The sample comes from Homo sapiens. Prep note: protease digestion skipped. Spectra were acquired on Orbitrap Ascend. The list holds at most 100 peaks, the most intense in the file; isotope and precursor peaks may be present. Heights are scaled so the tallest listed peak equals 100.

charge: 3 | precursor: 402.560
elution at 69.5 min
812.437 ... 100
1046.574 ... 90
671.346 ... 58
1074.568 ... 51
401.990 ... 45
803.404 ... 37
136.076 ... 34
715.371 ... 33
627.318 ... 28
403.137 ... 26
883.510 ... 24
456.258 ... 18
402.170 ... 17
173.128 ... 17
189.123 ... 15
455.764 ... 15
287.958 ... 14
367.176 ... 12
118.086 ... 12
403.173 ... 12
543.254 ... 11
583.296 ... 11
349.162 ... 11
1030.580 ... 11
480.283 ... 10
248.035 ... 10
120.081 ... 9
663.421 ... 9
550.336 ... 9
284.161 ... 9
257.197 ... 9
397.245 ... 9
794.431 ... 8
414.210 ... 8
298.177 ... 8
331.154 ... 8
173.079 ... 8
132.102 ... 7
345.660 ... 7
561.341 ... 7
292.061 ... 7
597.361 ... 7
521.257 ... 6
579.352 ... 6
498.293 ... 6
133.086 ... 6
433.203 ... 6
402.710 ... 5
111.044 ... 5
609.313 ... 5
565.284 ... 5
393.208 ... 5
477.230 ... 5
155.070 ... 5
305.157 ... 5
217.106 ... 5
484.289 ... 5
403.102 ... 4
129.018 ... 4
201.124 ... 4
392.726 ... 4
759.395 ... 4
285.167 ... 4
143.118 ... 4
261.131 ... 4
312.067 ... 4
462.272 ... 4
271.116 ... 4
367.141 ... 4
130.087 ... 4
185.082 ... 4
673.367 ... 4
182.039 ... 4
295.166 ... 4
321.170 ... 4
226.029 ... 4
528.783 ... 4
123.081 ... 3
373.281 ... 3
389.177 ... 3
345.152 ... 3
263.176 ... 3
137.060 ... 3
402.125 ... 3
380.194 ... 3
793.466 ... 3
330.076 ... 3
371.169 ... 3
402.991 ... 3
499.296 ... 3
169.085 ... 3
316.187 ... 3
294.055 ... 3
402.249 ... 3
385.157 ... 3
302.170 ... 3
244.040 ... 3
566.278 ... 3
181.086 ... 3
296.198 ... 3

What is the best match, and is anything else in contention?
RQEELRVYL [0.99]

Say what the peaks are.
y1 at 132.102, immonium Y at 136.076, y2 at 295.166, b3 at 414.210, b7(2+) at 456.258, b8-H2O(2+) at 528.783, b4 at 543.254, y4 at 550.336, y5 at 663.421, b6-H2O at 794.431, b6 at 812.437, a8 at 1046.574, b8 at 1074.568